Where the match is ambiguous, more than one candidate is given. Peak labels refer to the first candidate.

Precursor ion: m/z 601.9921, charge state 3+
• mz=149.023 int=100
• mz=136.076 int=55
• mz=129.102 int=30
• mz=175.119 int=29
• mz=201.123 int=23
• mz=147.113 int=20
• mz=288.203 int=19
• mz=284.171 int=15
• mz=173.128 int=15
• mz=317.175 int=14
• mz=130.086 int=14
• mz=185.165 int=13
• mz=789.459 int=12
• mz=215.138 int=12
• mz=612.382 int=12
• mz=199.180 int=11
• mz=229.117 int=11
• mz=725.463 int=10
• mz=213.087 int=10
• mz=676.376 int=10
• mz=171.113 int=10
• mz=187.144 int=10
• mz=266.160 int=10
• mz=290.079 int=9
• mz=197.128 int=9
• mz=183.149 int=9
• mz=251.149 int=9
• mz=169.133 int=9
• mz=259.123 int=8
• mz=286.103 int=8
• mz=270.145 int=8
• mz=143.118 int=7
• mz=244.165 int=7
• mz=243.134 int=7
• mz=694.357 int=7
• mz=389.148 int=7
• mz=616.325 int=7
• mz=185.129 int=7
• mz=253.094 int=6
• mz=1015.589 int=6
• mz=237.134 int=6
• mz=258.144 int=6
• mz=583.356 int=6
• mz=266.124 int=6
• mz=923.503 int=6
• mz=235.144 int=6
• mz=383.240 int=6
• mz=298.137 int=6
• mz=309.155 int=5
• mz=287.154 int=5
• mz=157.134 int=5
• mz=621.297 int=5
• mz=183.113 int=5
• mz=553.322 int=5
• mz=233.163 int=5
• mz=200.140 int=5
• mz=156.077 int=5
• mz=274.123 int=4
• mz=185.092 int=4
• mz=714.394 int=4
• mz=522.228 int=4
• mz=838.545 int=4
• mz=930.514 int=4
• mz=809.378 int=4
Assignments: [(147.11, "y(1) +K"), (284.17, "y(2) +H"), (383.24, "y(3) +V"), (583.36, "y(5) +TV"), (1015.59, "y(9)"), (129.10, "y(1)-H2O"), (130.09, "y(1)-NH3"), (266.16, "y(2)-H2O"), (270.15, "b(3)-H2O"), (136.08, "imm Y")]
Assignment: SSILC[Carbamidomethyl]EVYGVLTVVHK (confidence 85%); or something unlisted (confidence 15%)
Mods: carbamidomethylation on C5
Molecular formula: C81H134N20O24S
Monoisotopic mass: 1802.9601 Da
Explained intensity: 24%
Bonds covered: 5 of 15
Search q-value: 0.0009
Neutral mass: 1802.954 Da

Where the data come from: Sample species: Schistosoma mansoni. The sample: material: male head; time: adult, 45 days after mouse infection; sex: male. The peptides result from digestion with trypsin.